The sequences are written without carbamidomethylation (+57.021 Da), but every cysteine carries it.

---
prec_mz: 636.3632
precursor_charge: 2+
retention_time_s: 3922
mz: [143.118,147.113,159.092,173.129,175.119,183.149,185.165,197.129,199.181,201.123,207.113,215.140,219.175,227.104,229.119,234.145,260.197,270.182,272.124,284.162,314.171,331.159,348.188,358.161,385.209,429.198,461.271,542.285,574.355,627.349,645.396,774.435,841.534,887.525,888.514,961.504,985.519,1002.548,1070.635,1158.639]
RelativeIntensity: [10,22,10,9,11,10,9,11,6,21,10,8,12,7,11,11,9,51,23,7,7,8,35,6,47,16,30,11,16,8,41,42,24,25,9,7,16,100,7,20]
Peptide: LK[+27.9949]DLEALLNSK 90%
Mods: formylation on K2
Calculated mass: 1270.7133 Da
Precursor mass error: -1.1 ppm
Cleavages seen: 10 of 10
Source protein: Prelamin-A/C (LMNA, P02545)
Protein's organism: Homo sapiens
Measured neutral mass: 1270.712 Da
Peak labels:
147.11: y1
201.12: internal DL-CO
229.12: internal DL
234.15: y2
270.18: b2
272.12: internal K[+27.9949]D
314.17: b5²⁺
331.16: y3-NH3
348.19: y3
358.16: internal DLE
385.21: b3
429.20: internal DLEA
461.27: y4
574.36: y5
645.40: y6
774.44: y7
887.53: y8
985.52: y9-NH3
1002.55: y9
1158.64: y10

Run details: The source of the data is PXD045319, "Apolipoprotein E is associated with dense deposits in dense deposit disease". This sample is of Homo sapiens origin. Sample details: material: laser-microdissected glomeruli (FFPE kidney biopsy); clinical group: C3 glomerulonephritis. The digest was prepared with trypsin.